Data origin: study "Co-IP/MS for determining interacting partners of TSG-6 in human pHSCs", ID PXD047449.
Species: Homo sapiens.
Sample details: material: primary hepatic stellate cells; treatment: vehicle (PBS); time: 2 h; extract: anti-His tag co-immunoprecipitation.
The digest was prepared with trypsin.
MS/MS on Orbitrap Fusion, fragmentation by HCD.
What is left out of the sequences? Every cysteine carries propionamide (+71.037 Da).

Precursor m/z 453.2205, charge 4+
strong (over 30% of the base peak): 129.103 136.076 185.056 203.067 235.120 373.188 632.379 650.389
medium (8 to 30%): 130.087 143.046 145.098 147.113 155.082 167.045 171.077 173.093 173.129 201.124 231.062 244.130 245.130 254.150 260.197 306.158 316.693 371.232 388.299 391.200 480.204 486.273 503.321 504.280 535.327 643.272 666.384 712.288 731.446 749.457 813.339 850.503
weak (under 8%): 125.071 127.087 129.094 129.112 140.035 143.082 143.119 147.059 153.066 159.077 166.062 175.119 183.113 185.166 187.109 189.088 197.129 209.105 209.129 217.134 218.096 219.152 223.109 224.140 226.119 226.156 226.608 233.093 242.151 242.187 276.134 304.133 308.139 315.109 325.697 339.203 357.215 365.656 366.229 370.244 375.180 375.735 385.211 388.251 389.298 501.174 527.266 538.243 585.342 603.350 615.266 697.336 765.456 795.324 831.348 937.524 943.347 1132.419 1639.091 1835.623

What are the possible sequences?
DDPHACYSTVFDKLK [0.99]

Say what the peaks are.
129.10: y1-H2O, 130.09: y1-NH3, 136.08: immonium Y, 147.11: y1, 203.07: a2, 231.06: b2, 233.09: b4^2+, 242.19: y2-H2O, 260.20: y2, 306.16: internal PHA, 316.69: y5-H2O^2+, 325.70: y5^2+, 357.22: internal DKL, 366.23: y6-H2O^2+, 388.30: y3, 391.20: internal FDK, 480.20: internal PHAC, 503.32: y4, 504.28: internal FDKL, 527.27: y13^3+, 632.38: y5-H2O, 643.27: internal PHACY, 650.39: y5, 731.45: y6-H2O, 749.46: y6, 850.50: y7, 937.52: y8

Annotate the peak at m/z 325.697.
That peak, m/z 325.697, is y5^2+: the last 5 residues (FDKLK), charge 2+.